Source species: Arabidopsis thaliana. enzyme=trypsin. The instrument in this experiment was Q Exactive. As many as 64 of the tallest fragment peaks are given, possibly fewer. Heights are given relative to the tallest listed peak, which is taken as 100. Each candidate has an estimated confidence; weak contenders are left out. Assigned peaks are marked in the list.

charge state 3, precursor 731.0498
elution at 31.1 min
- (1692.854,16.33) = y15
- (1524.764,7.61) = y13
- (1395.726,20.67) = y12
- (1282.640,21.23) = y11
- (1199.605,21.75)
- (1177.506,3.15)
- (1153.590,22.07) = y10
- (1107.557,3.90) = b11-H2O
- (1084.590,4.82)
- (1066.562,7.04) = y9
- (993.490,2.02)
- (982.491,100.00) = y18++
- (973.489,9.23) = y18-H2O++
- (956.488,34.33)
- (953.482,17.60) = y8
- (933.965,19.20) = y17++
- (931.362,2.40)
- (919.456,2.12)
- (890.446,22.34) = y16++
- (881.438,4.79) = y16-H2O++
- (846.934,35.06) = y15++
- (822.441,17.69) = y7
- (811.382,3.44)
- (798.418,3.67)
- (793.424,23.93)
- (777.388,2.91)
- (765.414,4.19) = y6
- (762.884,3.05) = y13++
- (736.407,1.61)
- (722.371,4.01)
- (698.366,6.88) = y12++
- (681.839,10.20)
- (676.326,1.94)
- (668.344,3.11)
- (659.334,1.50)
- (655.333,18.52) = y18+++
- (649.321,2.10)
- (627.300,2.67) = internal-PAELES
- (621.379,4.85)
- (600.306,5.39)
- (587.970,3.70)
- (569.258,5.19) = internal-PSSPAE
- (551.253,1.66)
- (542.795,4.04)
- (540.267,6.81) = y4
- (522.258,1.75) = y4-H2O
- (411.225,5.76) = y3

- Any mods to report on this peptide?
  No.

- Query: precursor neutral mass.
  2190.128 Da, the result of (m/z minus 1.00728) times 3.

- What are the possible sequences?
  1) VKPSSPAELESLMGPKEYTK	99%